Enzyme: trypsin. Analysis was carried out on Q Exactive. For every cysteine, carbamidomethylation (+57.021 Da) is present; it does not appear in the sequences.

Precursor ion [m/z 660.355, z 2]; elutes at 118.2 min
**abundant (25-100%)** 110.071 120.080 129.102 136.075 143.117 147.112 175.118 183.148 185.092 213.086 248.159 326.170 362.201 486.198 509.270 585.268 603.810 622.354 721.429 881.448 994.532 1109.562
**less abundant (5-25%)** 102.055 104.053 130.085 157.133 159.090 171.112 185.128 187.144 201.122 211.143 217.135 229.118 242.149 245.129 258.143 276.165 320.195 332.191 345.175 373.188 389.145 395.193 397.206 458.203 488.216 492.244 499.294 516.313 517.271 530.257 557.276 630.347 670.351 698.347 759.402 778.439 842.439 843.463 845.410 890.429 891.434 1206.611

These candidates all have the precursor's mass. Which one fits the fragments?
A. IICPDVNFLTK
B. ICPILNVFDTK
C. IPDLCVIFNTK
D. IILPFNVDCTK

Option C.

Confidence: 99%
Fragment ions: 213.086 is PD internal, 120.080 is immonium F, 1109.562 is y9, 881.448 is y7, 326.170 is b3, 509.270 is y4, 622.354 is y5, 603.810 is y10++, 129.102 is y1-H2O, 994.532 is y8, 185.092 is PD-CO internal, 147.112 is y1, 362.201 is y3, 486.198 is PDLC internal, 183.148 is a2, 585.268 is PDLCV internal, 248.159 is y2, 698.347 is b6, 373.188 is LCV internal, 201.122 is DL-CO internal, 130.085 is y1-NH3, 492.244 is y4-NH3, 211.143 is b2, 1206.611 is y10, 389.145 is DLC internal, 229.118 is DL internal, 488.216 is DLCV internal, 345.175 is y3-NH3